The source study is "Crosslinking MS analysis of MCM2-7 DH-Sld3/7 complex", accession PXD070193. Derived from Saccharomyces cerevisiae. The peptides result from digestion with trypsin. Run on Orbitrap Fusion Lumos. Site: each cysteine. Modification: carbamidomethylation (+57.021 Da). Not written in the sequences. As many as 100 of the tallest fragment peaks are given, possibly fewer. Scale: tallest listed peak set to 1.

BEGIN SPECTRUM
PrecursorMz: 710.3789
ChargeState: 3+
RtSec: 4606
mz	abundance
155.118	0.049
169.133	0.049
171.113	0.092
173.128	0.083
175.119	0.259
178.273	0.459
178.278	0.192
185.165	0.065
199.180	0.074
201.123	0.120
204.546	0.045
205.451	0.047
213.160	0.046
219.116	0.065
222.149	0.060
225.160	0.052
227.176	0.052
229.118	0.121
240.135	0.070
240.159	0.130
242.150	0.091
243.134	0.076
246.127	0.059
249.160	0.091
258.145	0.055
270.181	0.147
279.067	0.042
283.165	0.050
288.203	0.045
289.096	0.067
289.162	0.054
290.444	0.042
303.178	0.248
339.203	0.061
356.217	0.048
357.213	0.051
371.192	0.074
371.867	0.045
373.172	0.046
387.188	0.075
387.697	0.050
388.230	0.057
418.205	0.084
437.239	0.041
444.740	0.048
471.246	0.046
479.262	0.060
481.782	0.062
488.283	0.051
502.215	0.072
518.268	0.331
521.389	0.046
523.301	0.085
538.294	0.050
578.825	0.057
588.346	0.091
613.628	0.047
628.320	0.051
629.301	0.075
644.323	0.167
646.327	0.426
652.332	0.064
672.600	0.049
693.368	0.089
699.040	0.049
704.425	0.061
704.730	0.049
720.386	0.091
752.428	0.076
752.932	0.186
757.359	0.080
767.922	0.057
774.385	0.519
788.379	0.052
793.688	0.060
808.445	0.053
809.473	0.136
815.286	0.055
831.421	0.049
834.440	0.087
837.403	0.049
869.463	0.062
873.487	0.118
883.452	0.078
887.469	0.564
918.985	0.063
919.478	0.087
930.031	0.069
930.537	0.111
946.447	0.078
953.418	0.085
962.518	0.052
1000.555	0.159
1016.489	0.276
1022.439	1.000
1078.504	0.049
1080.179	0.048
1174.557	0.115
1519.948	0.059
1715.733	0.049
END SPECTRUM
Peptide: ASVSK[Acetyl]EGSIDIIIQQSQQR
Est. probability: 90%
Formula: C89H153N27O33 | Monoisotopic mass: 2128.1124 Da | Error: +1.2 ppm | Share of listed intensity explained: 35% | Bonds covered: 11 of 18 | Organism: Saccharomyces cerevisiae | Order not fixed by the main ion series: A1-V3, S4-E6, G7-S8, I9-D10, S16-Q17
Ions assigned:
| m/z | ion |
|---|---|
| 887.469 | y(7) |
| 774.385 | y(6) |
| 646.327 | y(5) |
| 518.268 | y(4) |
| 1016.489 | b(10) |
| 175.119 | y(1) |
| 303.178 | y(2) |
| 644.323 | b(6) |
| 1000.555 | y(8) |
| 757.359 | y(6)-17 |
| 883.452 | b(9)-18 |
| 387.188 | internal SK[Acetyl]E |
| 629.301 | y(5)-17 |
| 240.135 | b(3)-18 |
| 869.463 | y(7)-18 |
| 339.203 | internal VSK[Acetyl]-18 |
| 258.145 | b(3) |
| 788.379 | b(8) |
| 628.320 | y(5)-18 |
| 357.213 | internal VSK[Acetyl] |
| 387.697 | y(6)(2+) |
| 373.172 | internal GSID |